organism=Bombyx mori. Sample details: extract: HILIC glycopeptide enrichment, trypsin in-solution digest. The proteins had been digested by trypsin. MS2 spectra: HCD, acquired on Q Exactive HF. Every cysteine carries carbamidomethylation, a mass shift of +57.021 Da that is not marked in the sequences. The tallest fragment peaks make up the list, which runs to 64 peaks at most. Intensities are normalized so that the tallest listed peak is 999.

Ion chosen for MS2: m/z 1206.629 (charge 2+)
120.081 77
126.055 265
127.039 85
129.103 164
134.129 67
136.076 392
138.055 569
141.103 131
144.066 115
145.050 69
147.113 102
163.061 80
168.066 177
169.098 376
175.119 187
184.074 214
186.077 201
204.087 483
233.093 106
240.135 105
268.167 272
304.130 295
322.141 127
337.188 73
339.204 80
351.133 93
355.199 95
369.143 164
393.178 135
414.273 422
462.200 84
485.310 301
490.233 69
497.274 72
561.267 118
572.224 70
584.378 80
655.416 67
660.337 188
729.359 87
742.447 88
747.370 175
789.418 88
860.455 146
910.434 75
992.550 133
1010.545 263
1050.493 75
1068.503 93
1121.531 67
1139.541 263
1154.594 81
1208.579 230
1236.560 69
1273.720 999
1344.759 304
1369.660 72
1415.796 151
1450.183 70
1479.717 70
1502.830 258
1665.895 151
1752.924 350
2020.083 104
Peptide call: YSAAPAVSYSAAPALSYSAVAPAVK
Match probability: 99%
Alternative assignments: n/a
Modified residues: none; Elemental formula: C111H170N26O34; Explained intensity: 65%; Residues the ladder does not order: Y1-A3, P13-L15, S16-Y17, P22-V24
Annotated peaks: y1 +K at 147.11 | y4 +PAV at 414.27 | y5 +A at 485.31 | y6 +V at 584.38 | y7 +A at 655.42 | y8 +S at 742.45 | y10 +SY at 992.55 | y13 +PAL at 1273.72 | y14 +A at 1344.76 | y15 +A at 1415.80 | y16 +S at 1502.83 | y17 +Y at 1665.90 | y18 +S at 1752.92 | y21 +PAV at 2020.08 | y21²⁺ at 1010.55 | b3 +YSA at 322.14 | b4 +A at 393.18 | b5 +P at 490.23 | b6 +A at 561.27 | b7 +V at 660.34 | b8 +S at 747.37 | b9 +Y at 910.43 | b11 +SA at 1068.50 | b12 +A at 1139.54 | y1-H2O at 129.10 | b2-H2O at 233.09 | b3-H2O at 304.13 | b8-H2O at 729.36 | b11-H2O at 1050.49 | b12-H2O at 1121.53 | internal-AP-CO at 141.10 | internal-AP at 169.10 | internal-AAP at 240.14 | internal-PAV at 268.17 | internal-APAV at 339.20 | internal-PAVS at 355.20 | Imm-Y at 136.08